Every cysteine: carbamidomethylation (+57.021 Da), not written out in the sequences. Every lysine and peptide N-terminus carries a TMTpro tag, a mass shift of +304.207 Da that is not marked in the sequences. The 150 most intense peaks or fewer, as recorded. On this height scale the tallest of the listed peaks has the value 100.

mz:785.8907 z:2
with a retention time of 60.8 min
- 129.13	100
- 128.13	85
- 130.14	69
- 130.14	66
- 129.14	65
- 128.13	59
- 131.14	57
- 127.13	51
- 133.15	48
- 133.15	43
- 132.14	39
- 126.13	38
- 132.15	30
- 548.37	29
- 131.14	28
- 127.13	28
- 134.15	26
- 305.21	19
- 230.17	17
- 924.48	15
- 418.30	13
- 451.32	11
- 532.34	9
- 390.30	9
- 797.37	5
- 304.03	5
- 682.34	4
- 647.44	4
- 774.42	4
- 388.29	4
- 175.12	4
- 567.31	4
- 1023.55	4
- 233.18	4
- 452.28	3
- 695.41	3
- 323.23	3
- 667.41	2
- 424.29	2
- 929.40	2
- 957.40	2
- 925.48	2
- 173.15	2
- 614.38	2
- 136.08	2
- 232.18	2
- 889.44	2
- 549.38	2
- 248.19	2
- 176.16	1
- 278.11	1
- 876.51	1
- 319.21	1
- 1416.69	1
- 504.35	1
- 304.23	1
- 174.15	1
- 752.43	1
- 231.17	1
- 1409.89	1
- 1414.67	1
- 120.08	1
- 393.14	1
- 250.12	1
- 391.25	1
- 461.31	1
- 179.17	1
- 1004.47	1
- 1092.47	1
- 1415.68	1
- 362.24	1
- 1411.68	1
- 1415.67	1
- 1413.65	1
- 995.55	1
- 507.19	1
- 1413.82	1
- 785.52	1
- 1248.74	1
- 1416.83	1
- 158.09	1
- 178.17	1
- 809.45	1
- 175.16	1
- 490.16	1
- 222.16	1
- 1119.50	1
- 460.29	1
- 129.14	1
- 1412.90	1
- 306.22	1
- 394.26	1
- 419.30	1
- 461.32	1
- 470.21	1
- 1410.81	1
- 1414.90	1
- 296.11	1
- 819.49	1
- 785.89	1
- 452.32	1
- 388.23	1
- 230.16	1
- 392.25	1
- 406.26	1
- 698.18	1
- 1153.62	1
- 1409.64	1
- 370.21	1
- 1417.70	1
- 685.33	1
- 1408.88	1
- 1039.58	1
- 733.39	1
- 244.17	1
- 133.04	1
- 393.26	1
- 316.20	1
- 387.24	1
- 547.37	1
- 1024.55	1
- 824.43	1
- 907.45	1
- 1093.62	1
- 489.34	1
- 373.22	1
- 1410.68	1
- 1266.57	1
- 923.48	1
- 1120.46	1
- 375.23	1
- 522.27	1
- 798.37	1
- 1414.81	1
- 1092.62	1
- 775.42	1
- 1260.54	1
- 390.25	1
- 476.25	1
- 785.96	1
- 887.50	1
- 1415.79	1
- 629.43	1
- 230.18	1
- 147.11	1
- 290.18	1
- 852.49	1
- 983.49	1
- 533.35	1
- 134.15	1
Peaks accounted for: 451.32 (y1); 614.38 (y2); 774.42 (y3); 889.44 (y4); 1004.47 (y5); 1119.50 (y6); 452.28 (b1); 567.31 (b2); 682.34 (b3); 797.37 (b4); 957.40 (b5); 1120.46 (b6); 424.29 (a1); 929.40 (a5); 1092.47 (a6); 785.89 (prec++); 120.08 (immonium F); 133.04 (immonium C(cam)); 136.08 (immonium Y); 305.21 (intact tag); 126.13 (reporter); 127.13 (reporter); 127.13 (reporter); 128.13 (reporter); 128.13 (reporter); 129.13 (reporter); 129.14 (reporter); 129.14 (reporter); 130.14 (reporter); 130.14 (reporter); 131.14 (reporter); 131.14 (reporter); 132.14 (reporter); 132.15 (reporter); 133.15 (reporter); 133.15 (reporter); 134.15 (reporter); 134.15 (reporter); 306.22 (intact tag 13C); 452.32 (y1 13C); 775.42 (y3 13C); 798.37 (b4 13C)
Peptide call: FDDDCYK
Confidence: 99%
Mods: only the fixed ones
Elemental formula: C57[13C]14H105N11[15N]4O22S
Monoisotopic mass: 1569.7630 Da
Error: +2.4 ppm
Cleavages seen: 6 of 6
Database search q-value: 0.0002
Source protein: Cytochrome P450 3A18 (Cyp3a18, Q64581)
Organism: Rattus norvegicus
Measured neutral mass: 1569.767 Da
Residues the ladder does not order: none
Likely co-fragmented peptide: INYGGDVPK, charge 2, m/z 785.96; its peaks: 532.34 (b2); 548.37 (y2); 647.44 (y3); 695.41 (b3); 752.43 (b4); 809.45 (b5); 819.49 (y5); 876.51 (y6); 924.48 (b6); 1023.55 (b7); 1039.58 (y7); 1153.62 (y8)

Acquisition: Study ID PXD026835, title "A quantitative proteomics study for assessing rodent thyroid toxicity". Taxon: Rattus norvegicus. Experimental condition: strain: Wistar (RjHan:WI), male; material: liver; fraction: 1. The peptides come from proteins digested with trypsin. The mass spectrometer used was Q Exactive HF, with HCD as the fragmentation method.